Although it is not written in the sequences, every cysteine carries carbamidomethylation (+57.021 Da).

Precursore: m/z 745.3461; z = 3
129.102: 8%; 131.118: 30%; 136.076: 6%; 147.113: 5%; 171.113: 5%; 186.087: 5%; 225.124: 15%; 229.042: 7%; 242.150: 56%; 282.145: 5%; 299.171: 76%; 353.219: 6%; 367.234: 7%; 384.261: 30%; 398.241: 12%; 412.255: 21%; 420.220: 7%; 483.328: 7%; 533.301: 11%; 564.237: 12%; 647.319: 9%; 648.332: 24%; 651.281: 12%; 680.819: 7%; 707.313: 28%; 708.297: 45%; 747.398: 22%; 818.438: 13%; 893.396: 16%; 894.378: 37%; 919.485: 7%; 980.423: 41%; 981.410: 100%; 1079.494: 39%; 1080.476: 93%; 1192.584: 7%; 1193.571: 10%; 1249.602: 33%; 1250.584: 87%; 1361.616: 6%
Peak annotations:
y6 648.332
y7 747.398
y8 818.438
y5 533.301
y12 1192.584
y4 420.220
y9 919.485
imm Y 136.076
Proposed sequence: SKNAFDYSEGTDTAVDLTSGR
Probability correct: 90%
Close rivals: none in contention
Modifications: none
Molecular formula: C93H144N26O38
Theoretical neutral mass: 2233.0135 Da
Matched intensity: 10%
Likely co-fragmented peptide: LQGIVSWGSGCAQK, 2+, precursor 745.87. Ions: y1 147.113, b2 242.150, b3 299.171, b4 412.255, y7 707.313, y8 893.396, y9 980.423, y10 1079.494, y12 1249.602

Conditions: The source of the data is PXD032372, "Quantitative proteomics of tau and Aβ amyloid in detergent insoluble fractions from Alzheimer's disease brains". Origin (species): Homo sapiens. Sample conditions: material: frontal cortex; clinical group: Alzheimer's disease. The digesting enzyme was trypsin. Instrument: Orbitrap Eclipse (fragmentation by HCD).